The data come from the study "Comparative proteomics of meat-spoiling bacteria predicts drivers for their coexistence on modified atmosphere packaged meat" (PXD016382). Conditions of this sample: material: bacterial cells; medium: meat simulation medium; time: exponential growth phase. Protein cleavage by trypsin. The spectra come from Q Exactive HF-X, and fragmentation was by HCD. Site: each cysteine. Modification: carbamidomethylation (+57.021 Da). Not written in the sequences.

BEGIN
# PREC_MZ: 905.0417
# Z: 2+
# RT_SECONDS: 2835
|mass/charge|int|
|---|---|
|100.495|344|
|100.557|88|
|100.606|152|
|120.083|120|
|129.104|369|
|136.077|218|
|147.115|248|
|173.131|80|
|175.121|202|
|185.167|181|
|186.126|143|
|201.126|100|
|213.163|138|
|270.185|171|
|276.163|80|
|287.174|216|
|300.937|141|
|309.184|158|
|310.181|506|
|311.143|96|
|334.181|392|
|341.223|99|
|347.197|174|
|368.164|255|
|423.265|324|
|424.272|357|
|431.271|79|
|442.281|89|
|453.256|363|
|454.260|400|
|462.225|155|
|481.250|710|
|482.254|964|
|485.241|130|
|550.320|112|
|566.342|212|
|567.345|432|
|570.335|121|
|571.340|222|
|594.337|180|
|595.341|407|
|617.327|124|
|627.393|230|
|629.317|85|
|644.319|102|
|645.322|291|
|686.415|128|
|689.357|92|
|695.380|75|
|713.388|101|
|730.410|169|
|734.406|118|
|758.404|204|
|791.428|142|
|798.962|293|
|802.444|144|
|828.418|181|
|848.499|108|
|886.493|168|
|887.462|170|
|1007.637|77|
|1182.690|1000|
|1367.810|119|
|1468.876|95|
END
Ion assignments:
y1-18: 129.104
y1: 147.115
a2: 185.167
b2: 213.163
b3: 270.185
y2: 276.163
int TGK: 287.174
b4: 341.223
y3: 347.197
y4: 462.225
b7: 627.393
y6: 689.357
y16^2: 798.962
y7: 802.444
y17^2: 848.499
b11: 1007.637
y11: 1182.690
y13: 1367.810
Rank 1: IVGATGKPALVLNIDAEK
P(correct): 99%
Modifications: none
Formula: C81H141N21O25
Monoisotopic mass: 1808.0407 Da
Mass error: +15.5 ppm
Bond coverage: 12 of 17
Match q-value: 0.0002
Protein: Single-stranded-DNA-specific exonuclease RecJ (recJ, A0A7Z8CYG0)
Position in protein: 367-384
Protein's organism: Carnobacterium divergens
Observed mass: 1808.069 Da